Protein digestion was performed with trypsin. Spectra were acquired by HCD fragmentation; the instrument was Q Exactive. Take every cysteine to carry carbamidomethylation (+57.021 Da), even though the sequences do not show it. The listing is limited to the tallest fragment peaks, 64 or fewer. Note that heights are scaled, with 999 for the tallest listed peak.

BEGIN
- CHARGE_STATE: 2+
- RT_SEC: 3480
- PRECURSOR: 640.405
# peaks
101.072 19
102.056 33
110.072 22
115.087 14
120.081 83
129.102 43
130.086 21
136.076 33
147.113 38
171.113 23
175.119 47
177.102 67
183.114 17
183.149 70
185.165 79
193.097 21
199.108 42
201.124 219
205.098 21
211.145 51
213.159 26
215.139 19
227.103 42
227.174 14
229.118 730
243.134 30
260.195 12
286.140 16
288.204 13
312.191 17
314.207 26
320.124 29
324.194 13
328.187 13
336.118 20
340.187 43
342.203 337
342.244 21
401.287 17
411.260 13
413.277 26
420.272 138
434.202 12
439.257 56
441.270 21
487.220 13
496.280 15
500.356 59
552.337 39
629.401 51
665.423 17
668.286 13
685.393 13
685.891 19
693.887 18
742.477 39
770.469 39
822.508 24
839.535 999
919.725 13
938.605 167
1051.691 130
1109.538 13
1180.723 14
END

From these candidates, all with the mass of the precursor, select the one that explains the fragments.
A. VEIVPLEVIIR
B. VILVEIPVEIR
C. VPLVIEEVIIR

A
Matched b and y fragment ions: 14 for A, 4 for B and 6 for C.

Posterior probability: 99%
Explained peaks: 175.119: y1 | 288.204: y2 | 401.287: y3 | 500.356: y4 | 629.401: y5 | 742.477: y6 | 839.535: y7 | 420.272: y7(2+) | 938.605: y8 | 1051.691: y9 | 1180.723: y10 | 229.118: b2 | 342.203: b3 | 441.270: b4 | 822.508: y7-NH3 | 324.194: b3-H2O | 201.124: a2 | 314.207: a3 | 413.277: a4 | 183.149: int(PL-CO) | 185.165: int(IV-CO) | 211.145: int(PL) | 213.159: int(IV) | 215.139: int(EI-CO) | 227.174: int(II) | 243.134: int(EI) | 340.187: int(PLE) | 439.257: int(EIVP) | 552.337: int(PLEVI) | 665.423: int(PLEVII) | 102.056: imm. E